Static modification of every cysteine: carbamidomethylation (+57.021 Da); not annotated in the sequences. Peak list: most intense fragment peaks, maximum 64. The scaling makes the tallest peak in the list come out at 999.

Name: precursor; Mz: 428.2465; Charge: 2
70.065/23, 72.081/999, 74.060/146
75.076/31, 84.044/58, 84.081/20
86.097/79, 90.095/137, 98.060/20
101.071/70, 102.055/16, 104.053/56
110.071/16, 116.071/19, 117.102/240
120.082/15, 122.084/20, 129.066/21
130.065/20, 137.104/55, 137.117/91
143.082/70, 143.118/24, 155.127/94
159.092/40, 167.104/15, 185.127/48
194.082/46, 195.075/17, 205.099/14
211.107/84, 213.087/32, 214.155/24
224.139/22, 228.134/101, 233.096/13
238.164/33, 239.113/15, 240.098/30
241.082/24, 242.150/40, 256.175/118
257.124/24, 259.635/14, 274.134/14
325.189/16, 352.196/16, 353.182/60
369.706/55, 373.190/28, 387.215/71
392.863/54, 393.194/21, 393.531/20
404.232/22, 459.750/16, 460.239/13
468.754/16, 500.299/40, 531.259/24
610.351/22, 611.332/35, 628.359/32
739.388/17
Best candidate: VQQLMTK(+8.01), 0.99
Modifications: a heavy SILAC label on K7; Formula: C30[13C]6H66N8[15N]2O11S; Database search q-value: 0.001; From protein: Eukaryotic translation initiation factor 4 gamma 3 (EIF4G3, O43432); Location: 1014-1020; Species: Homo sapiens; Precursor neutral mass: 854.478 Da; Order not shown by the fragments: V1-Q2
Fragment ions:
70.065/23 (unknown), 72.081/999 (imm V), 74.060/146 (imm T)
75.076/31 (unknown), 84.044/58 (imm Q-NH3), 84.081/20 (unknown)
86.097/79 (imm L/I), 90.095/137 (unknown), 98.060/20 (unknown)
101.071/70 (imm Q), 102.055/16 (unknown), 104.053/56 (imm M)
110.071/16 (unknown), 116.071/19 (unknown), 117.102/240 (unknown)
120.082/15 (unknown), 122.084/20 (unknown), 129.066/21 (unknown)
130.065/20 (unknown), 137.104/55 (unknown), 137.117/91 (y(1)-H2O)
143.082/70 (unknown), 143.118/24 (unknown), 155.127/94 (y(1))
159.092/40 (unknown), 167.104/15 (unknown), 185.127/48 (unknown)
194.082/46 (unknown), 195.075/17 (unknown), 205.099/14 (MT-CO internal)
211.107/84 (b(2)-NH3), 213.087/32 (unknown), 214.155/24 (QL-CO internal)
224.139/22 (unknown), 228.134/101 (b(2)), 233.096/13 (MT internal)
238.164/33 (y(2)-H2O), 239.113/15 (unknown), 240.098/30 (unknown)
241.082/24 (unknown), 242.150/40 (QL internal), 256.175/118 (y(2))
257.124/24 (QQ internal), 259.635/14 (unknown), 274.134/14 (unknown)
325.189/16 (unknown), 352.196/16 (unknown), 353.182/60 (unknown)
369.706/55 (y(6)-H2O 2+), 373.190/28 (QLM internal), 387.215/71 (y(3))
392.863/54 (unknown), 393.194/21 (unknown), 393.531/20 (unknown)
404.232/22 (unknown), 459.750/16 (unknown), 460.239/13 (unknown)
468.754/16 (unknown), 500.299/40 (y(4)), 531.259/24 (unknown)
610.351/22 (y(5)-H2O), 611.332/35 (y(5)-NH3), 628.359/32 (y(5))
739.388/17 (y(6)-NH3)

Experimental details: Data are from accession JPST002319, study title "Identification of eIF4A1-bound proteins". The sample analysed here came from Homo sapiens. Experimental condition: strain: HEK293; material: cells; extract: streptavidin pulldown; silac mix: light naive cells vs heavy SBP-tagged eIF4A1-expressing cells. Proteolysis: trypsin. Acquisition was done on Q Exactive.